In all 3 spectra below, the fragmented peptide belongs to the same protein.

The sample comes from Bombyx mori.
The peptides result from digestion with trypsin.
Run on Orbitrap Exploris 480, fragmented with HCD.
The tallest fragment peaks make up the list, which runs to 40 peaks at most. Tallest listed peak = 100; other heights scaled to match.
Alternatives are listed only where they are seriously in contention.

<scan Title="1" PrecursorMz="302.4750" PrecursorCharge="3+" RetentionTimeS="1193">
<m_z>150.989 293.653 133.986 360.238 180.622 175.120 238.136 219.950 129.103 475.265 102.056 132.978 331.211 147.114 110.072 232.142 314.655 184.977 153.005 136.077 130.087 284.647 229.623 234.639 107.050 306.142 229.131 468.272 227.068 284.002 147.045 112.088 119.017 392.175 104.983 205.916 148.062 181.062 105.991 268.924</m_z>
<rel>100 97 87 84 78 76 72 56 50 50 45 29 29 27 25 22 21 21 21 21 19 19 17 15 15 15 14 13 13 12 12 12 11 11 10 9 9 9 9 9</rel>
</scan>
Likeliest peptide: NYC(cam)HVGR, 0.99
Assignments:
110.072 → imm(H)
112.088 → imm(R-NH3)
136.077 → imm(Y)
175.120 → y1
232.142 → y2
234.639 → y4 2+
306.142 → y5-NH3 2+
314.655 → y5 2+
331.211 → y3
468.272 → y4

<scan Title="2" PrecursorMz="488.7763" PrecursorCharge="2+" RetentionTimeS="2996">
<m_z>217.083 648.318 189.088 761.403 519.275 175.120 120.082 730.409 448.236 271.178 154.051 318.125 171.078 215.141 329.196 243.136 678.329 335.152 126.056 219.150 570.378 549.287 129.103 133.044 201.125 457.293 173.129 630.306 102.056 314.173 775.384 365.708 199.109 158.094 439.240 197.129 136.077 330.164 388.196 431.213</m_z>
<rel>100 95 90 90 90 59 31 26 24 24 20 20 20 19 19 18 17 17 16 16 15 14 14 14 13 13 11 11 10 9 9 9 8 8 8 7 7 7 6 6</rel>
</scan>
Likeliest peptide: VFC(cam)LKPGR, 0.99
Assignments:
120.082 → imm(F)
133.044 → imm(C(cam))
158.094 → y1-NH3
175.120 → y1
219.150 → a2
329.196 → y3
365.708 → y6 2+
439.240 → y7 2+
457.293 → y4
549.287 → internal FC(cam)LK
570.378 → y5
730.409 → y6
Looks chimeric with: SELEAIC(cam)R, charge 2, m/z 489.24; its peaks: b2 217.083, y2 335.152, y3 448.236, y4 519.275, y5 648.318, y6 761.403

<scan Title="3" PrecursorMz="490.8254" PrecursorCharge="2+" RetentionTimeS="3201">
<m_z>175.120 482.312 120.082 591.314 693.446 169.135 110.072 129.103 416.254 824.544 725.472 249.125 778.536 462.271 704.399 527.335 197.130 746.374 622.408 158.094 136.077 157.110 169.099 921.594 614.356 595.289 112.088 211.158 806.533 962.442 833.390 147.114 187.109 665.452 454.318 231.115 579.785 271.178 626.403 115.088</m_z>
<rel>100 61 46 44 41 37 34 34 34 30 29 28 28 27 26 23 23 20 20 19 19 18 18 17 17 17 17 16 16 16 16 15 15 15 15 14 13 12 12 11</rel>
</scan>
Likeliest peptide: RVVVPAALR, 0.99
Assignments:
112.088 → imm(R-NH3)
157.110 → y1-H2O
158.094 → y1-NH3
175.120 → y1
271.178 → y2-NH3
454.318 → b4
482.312 → precursor-NH3 2+
527.335 → y5
622.408 → b6
626.403 → y6
665.452 → a7
693.446 → b7
725.472 → y7
778.536 → a8
806.533 → b8
824.544 → y8

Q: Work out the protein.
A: Large ribosomal subunit protein uL13 (RpL13A, Q5UAS5).

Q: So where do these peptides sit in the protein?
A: RVVVPAALR (119-127), VFCLKPGR (128-135), NYCHVGR (136-142).

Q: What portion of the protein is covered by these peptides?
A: Residues covered: 24; residues in the protein: 204; coverage: 12%.